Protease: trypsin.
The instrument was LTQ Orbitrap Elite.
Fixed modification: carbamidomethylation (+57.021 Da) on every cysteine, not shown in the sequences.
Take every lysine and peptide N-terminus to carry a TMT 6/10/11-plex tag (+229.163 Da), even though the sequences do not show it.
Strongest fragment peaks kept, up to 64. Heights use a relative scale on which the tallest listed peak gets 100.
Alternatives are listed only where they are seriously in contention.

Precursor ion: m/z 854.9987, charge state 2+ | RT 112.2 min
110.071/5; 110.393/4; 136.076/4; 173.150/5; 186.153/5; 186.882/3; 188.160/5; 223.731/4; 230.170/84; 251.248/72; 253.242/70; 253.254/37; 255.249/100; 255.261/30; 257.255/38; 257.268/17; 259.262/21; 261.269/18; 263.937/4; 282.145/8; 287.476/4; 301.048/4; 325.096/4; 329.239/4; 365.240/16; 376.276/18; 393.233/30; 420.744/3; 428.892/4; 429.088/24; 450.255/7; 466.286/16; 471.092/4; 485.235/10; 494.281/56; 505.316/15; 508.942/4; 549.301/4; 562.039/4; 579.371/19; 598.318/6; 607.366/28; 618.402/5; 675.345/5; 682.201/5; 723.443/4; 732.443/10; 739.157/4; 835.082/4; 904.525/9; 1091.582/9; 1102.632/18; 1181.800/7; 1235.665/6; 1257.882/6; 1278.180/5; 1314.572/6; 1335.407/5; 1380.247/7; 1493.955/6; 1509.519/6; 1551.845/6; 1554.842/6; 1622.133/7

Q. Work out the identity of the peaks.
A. y1 +K = 376.276; y2 +E = 505.316; y3 +I = 618.402; y4 +N = 732.443; y6 +TA = 904.525; y8 +PT = 1102.632; b1 +Y = 393.233; b2 +T = 494.281; b3 +L = 607.366; b8 = 1091.582; a1 = 365.240; a2 = 466.286; a3 = 579.371; internal PTTAN = 485.235; internal PTTANI = 598.318; imm Y = 136.076; whole tag = 230.170

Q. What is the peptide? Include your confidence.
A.
1. YTLPTTANIEK - very strong

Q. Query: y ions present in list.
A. y1, y2, y3, y4, y6 and y8.

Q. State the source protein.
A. Heat shock protein beta-1 (A0A3Q2E645), residues 150 to 160.